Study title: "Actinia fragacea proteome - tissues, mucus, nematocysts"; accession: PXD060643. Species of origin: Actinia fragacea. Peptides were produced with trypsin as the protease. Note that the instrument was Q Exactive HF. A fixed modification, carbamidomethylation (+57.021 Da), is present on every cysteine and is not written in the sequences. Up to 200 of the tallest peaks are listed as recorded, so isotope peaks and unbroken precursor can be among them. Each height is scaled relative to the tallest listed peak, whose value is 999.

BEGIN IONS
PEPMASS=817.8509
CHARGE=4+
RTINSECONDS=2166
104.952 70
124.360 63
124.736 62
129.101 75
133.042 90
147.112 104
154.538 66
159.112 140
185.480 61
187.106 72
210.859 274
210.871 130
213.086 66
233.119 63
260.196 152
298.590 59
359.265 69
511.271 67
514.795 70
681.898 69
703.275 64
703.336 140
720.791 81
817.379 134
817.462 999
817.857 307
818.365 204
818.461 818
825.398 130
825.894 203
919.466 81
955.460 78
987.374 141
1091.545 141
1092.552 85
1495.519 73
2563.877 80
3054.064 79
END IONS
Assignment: SVCQHTCNPDCASTPFADEPYKPCADIK (90%)
Formula: C136H206N38O48S4
Matched intensity: 25%
Cleavages seen: 8 of 27
Source protein: Uncharacterized protein LOC116303960 (LOC116303960, A0A6P8IT64)
Residues: 65-92
Measured neutral mass: 3267.374 Da
Peptide ends: one end was not made by the enzyme
Residues whose order the peaks leave open: S1-V2, C3-N8, P9-C11, A12-T14, P15-E19, P20-K22, P23-D26
Peaks accounted for:
m/z 129.10: y1-18
m/z 133.04: immonium C(cam)
m/z 147.11: y1
m/z 159.11: a2
m/z 187.11: b2
m/z 260.20: y2
m/z 703.34: y6
m/z 825.89: y14(2+)
m/z 955.46: y17(2+)
m/z 987.37: b8
m/z 1091.55: y9
m/z 1092.55: y9+i